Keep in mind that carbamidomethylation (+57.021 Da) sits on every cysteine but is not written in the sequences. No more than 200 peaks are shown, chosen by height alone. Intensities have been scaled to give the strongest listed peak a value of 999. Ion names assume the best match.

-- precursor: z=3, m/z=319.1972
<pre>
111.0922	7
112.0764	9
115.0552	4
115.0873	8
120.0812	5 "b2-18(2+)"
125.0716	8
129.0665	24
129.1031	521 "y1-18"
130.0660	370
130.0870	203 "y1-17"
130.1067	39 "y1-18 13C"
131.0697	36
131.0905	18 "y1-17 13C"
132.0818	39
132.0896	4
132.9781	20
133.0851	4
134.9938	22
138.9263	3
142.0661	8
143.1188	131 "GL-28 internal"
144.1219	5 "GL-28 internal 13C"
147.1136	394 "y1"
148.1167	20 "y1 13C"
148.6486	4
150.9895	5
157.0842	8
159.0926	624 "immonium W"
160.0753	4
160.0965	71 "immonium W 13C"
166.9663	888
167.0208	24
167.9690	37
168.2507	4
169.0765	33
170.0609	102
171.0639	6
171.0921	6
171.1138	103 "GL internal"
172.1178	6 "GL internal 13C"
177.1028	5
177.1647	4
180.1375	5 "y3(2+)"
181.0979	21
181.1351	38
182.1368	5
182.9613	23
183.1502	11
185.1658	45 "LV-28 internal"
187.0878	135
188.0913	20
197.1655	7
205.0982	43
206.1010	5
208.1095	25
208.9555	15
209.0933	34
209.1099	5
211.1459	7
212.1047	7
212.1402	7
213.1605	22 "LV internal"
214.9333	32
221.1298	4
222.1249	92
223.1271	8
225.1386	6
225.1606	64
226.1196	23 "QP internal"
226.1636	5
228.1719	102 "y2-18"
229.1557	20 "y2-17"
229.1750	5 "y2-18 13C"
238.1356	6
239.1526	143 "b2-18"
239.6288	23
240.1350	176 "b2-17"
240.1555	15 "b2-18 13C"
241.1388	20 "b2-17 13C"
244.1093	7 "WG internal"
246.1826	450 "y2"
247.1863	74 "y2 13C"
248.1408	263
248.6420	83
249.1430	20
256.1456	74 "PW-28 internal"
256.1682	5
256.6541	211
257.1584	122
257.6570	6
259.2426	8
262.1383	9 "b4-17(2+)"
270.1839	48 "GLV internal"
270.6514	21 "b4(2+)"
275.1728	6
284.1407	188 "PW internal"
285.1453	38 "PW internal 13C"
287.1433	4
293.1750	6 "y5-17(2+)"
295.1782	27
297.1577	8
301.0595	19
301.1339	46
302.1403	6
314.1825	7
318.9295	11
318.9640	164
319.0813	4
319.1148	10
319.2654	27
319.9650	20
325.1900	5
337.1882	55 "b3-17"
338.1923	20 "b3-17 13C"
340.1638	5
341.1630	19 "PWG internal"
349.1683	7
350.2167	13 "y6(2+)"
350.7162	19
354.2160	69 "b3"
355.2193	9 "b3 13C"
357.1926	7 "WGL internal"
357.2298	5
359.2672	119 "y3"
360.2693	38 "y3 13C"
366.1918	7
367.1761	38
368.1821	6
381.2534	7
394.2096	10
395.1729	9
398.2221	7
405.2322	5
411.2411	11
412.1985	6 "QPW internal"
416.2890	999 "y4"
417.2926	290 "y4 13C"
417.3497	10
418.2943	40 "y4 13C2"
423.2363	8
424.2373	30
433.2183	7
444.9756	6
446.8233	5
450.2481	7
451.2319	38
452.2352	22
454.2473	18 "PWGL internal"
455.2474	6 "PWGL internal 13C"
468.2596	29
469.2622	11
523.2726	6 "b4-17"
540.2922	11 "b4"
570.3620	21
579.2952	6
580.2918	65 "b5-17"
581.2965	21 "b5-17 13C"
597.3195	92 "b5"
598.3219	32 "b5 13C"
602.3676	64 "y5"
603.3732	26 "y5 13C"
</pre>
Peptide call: KQPWGLVK [confident, 99%]
Modifications: none
Elemental formula: C46H74N12O10
Matched intensity: 60%
Neutral mass: 954.570 Da
Order not shown by the fragments: K1-Q2

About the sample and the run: This sample is of Homo sapiens origin. Peptides were produced with trypsin as the protease. Ions fragmented via HCD.